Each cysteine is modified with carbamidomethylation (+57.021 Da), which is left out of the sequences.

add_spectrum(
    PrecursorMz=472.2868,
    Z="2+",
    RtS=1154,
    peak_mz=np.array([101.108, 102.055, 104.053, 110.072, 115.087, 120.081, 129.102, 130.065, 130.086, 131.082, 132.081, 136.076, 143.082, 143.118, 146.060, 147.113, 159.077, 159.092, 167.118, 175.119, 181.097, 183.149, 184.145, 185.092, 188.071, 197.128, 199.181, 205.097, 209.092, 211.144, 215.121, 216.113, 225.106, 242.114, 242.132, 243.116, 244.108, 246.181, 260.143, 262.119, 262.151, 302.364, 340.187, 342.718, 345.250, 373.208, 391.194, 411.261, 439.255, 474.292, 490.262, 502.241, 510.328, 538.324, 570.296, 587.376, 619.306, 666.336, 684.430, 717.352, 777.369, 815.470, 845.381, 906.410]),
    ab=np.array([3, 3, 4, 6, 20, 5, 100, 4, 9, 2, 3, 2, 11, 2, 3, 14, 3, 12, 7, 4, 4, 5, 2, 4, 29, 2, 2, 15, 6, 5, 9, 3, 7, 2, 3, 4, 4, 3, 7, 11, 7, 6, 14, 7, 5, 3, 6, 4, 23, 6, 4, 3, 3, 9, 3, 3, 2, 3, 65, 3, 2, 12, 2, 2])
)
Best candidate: KMPIEVVK [very strong, 99%]
Elemental formula: C43H78N10O11S | Precursor error: +1.9 ppm | Backbone bonds with an ion: 7 of 7 | Neutral mass: 942.559 Da | Peptide ends: one end was not made by the enzyme | Order not fixed by the main ion series: none
Assigned peaks:
| m/z | ion |
|---|---|
| 101.108 | a1 |
| 102.055 | E immonium |
| 104.053 | M immonium |
| 129.102 | y1-H2O |
| 130.086 | y1-NH3 |
| 147.113 | y1 |
| 242.132 | b2-H2O |
| 243.116 | b2-NH3 |
| 246.181 | y2 |
| 260.143 | b2 |
| 340.187 | internal-PIE |
| 342.718 | y6++ |
| 345.250 | y3 |
| 439.255 | internal-PIEV |
| 474.292 | y4 |
| 538.324 | internal-PIEVV |
| 587.376 | y5 |
| 684.430 | y6 |
| 815.470 | y7 |

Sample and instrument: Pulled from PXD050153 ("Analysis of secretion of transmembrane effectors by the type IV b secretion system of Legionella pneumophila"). The biological source of the sample is Legionella pneumophila. Enzymatic digestion was performed using trypsin. Recorded with HCD fragmentation (instrument: Q Exactive).